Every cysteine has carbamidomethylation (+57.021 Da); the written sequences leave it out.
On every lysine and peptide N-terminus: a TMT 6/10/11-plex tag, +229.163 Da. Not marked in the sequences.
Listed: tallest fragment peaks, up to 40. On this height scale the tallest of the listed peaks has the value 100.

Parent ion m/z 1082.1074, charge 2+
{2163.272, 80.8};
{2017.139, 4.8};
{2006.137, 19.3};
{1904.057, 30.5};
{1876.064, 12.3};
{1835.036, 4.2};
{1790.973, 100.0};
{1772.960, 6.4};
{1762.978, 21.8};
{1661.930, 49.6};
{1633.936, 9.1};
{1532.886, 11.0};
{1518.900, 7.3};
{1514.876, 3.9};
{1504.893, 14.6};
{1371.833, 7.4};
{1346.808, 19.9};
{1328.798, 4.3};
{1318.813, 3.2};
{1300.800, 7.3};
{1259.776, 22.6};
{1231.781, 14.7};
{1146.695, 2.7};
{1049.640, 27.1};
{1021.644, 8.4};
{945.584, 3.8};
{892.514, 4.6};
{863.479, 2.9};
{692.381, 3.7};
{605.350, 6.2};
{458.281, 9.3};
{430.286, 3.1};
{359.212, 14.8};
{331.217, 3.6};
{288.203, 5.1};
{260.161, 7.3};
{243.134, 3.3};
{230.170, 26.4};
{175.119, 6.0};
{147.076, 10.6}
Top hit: EVFSKPISWEELLQ - 99%
Formula: C96[13C]8H161N19[15N]2O28; Monoisotopic mass: 2162.2029 Da; Precursor error: -1.2 ppm; Share of listed intensity explained: 75%; Bonds covered: 13 of 13; Protein's organism: Homo sapiens; Observed mass: 2162.200 Da; Order not shown by the fragments: none
Marked peaks: y1 (147.076), tag ion (230.170), y2-17 (243.134), y2 (260.161), a1 (331.217), b1 (359.212), a2 (430.286), b2 (458.281), b3 (605.350), b4 (692.381), a5 (1021.644), b5 (1049.640), b6 (1146.695), a7 (1231.781), b7 (1259.776), a8 (1318.813), b8-18 (1328.798), b8 (1346.808), a9 (1504.893), b9-18 (1514.876), b9 (1532.886), a10 (1633.936), b10 (1661.930), a11 (1762.978), b11-18 (1772.960), b11 (1790.973), a12 (1876.064), b12 (1904.057), b13 (2017.139)

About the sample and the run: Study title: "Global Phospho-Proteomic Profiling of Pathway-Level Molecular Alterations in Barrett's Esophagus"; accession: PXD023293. The sample under study is from Homo sapiens. Sample details: material: esophageal biopsy; multiplexed: Barrett's esophagus, paired adjacent normal and non-Barrett's control biopsies. Proteins were digested with trypsin. The peptides were measured on Q Exactive HF-X. Charge deconvolution was applied to those fragments whose charge was readable.